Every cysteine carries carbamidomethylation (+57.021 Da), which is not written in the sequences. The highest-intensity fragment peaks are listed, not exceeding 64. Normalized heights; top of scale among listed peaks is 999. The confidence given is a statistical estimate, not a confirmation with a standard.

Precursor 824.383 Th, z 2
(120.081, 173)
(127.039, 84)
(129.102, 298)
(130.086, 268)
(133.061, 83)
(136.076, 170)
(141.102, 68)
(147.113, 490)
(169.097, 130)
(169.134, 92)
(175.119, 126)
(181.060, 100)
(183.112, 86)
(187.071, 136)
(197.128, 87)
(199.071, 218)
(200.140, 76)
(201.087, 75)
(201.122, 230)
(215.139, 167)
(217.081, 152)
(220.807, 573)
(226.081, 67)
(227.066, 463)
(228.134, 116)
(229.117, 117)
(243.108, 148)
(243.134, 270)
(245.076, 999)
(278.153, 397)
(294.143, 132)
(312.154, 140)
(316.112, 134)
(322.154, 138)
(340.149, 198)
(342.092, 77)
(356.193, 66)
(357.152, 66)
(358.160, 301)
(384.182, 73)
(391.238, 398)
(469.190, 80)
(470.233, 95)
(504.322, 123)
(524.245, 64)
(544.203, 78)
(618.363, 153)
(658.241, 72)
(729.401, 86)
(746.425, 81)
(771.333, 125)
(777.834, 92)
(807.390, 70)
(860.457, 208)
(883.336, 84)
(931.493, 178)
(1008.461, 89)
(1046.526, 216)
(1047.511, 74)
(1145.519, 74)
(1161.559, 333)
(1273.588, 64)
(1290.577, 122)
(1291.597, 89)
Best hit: EDLEDDANQNILMK
Probability: 99%
Modifications: none | Molecular formula: C67H110N18O28S | Monoisotopic mass: 1646.7458 Da | Share of listed intensity explained: 66% | Protein match: Trophozoite exported protein 1 (TEX1, Q6LFN2) | Location: 127-140 | Neutral mass: 1646.751 Da
Annotated peaks:
(120.081, 173) = unknown
(127.039, 84) = unknown
(129.102, 298) = y1-H2O
(130.086, 268) = y1-NH3
(133.061, 83) = unknown
(136.076, 170) = unknown
(141.102, 68) = unknown
(147.113, 490) = y1
(169.097, 130) = unknown
(169.134, 92) = unknown
(175.119, 126) = unknown
(181.060, 100) = unknown
(183.112, 86) = unknown
(187.071, 136) = DA internal
(197.128, 87) = unknown
(199.071, 218) = unknown
(200.140, 76) = NI-CO internal
(201.087, 75) = unknown
(201.122, 230) = DL-CO internal
(215.139, 167) = LE-CO internal
(217.081, 152) = a2
(220.807, 573) = unknown
(226.081, 67) = unknown
(227.066, 463) = b2-H2O
(228.134, 116) = NI internal
(229.117, 117) = DL internal
(243.108, 148) = NQ internal
(243.134, 270) = LE internal
(245.076, 999) = b2
(278.153, 397) = y2
(294.143, 132) = unknown
(312.154, 140) = unknown
(316.112, 134) = unknown
(322.154, 138) = unknown
(340.149, 198) = b3-H2O
(342.092, 77) = unknown
(356.193, 66) = QNI internal
(357.152, 66) = NQN internal
(358.160, 301) = b3
(384.182, 73) = unknown
(391.238, 398) = y3
(469.190, 80) = b4-H2O
(470.233, 95) = NQNI internal
(504.322, 123) = y4
(524.245, 64) = unknown
(544.203, 78) = unknown
(618.363, 153) = y5
(658.241, 72) = unknown
(729.401, 86) = y6-NH3
(746.425, 81) = y6
(771.333, 125) = unknown
(777.834, 92) = unknown
(807.390, 70) = unknown
(860.457, 208) = y7
(883.336, 84) = unknown
(931.493, 178) = y8
(1008.461, 89) = unknown
(1046.526, 216) = y9
(1047.511, 74) = unknown
(1145.519, 74) = unknown
(1161.559, 333) = y10
(1273.588, 64) = y11-NH3
(1290.577, 122) = y11
(1291.597, 89) = unknown

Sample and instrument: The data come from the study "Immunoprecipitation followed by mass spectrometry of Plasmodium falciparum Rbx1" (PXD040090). This sample is of Plasmodium falciparum 3D7 origin. Sample details: genotype: episomal PfRbx1-myc expression; treatment: Myc-Trap immunoprecipitation; extract: anti-Myc immunoprecipitate eluate. The digestion used trypsin. Spectra were recorded on Q Exactive HF using HCD fragmentation.